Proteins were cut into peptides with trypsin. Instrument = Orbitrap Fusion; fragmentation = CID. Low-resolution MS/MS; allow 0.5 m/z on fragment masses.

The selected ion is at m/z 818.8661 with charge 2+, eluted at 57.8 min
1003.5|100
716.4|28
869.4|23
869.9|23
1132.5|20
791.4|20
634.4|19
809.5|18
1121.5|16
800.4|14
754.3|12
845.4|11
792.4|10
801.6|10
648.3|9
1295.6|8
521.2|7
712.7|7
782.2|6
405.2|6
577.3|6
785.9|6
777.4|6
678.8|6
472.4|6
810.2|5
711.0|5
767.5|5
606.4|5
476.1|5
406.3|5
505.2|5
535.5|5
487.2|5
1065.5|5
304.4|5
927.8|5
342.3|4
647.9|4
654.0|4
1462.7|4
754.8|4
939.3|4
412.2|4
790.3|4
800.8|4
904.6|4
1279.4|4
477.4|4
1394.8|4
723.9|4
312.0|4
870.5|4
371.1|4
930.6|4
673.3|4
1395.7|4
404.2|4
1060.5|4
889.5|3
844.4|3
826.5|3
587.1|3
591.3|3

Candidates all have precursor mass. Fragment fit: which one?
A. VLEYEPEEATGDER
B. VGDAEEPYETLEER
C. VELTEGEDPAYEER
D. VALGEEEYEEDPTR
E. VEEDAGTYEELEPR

A
Counting the matched b and y ions gives 14 for A, 5 for B, 6 for C, 2 for D and 2 for E.

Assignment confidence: near certain, 99%
Interpreted peaks:
1003.5,y9
1132.5,y10
634.4,b5
648.3,y6
1295.6,y11
577.3,y5
777.4,y7
606.4,a5
505.2,b4
342.3,b3
1462.7,b13
477.4,a4
1060.5,b9
889.5,y8-NH3